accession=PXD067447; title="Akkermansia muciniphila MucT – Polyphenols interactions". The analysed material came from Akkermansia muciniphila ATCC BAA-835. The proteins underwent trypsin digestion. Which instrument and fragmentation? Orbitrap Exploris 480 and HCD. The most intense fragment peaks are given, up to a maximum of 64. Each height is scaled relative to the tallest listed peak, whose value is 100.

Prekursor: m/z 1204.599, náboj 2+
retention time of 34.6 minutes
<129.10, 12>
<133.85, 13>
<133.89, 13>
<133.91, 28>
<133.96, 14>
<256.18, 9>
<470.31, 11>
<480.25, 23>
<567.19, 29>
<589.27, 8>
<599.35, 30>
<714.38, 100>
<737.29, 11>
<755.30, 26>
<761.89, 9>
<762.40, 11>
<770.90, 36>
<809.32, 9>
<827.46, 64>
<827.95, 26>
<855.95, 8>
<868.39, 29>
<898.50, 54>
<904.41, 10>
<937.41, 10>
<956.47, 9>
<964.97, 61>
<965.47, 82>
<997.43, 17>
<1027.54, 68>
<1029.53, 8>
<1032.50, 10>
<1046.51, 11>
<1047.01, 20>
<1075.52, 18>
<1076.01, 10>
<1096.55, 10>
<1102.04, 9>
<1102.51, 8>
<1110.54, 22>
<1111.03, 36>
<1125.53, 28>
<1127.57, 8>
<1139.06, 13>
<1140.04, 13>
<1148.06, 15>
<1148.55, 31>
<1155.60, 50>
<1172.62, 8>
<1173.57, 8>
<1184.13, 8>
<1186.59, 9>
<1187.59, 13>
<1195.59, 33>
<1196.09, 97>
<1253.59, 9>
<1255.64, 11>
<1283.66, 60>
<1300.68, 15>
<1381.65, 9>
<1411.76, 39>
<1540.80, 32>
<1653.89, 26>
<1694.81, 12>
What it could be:
1) RVTLEDLAEQQKEIGCDYGAGI - 99%
Chemical formula: C102H166N28O37S | Calculated mass: 2407.1689 Da | Matched intensity: 75% | Cleavages seen: 16 of 21 | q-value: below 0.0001 | Protein match: Transcriptional regulator, BadM/Rrf2 family (Amuc_2012, B2UP51) | Taxon: Akkermansia muciniphila | Residues whose order the peaks leave open: R1-V2, T3-L4, C16-D17, G19-A20, G21-I22
Fragment annotation: 714.38: b6; 1196.09: parent-NH3^2; 965.47: b17^2 isotope; 1027.54: b9; 827.46: b7; 964.97: b17^2; 1283.66: b11; 898.50: b8; 1155.60: b10; 1411.76: b12; 1111.03: b20^2 isotope; 770.90: b13^2; 1195.59: parent-H2O^2; 1540.80: b13; 599.35: b5; 868.39: y9; 1125.53: y11; 755.30: y8; 1653.89: b14; 480.25: y5; 1110.54: b20^2; 1047.01: b18^2 isotope; 997.43: y10; 1694.81: y16; 1046.51: b18^2; 470.31: b4; 737.29: y8-H2O; 762.40: b13-NH3^2; 256.18: b2; 1102.04: b20-NH3^2; 1253.59: y12; 956.47: b17-NH3^2; 1381.65: y13; 761.89: b13-H2O^2; 855.95: b15^2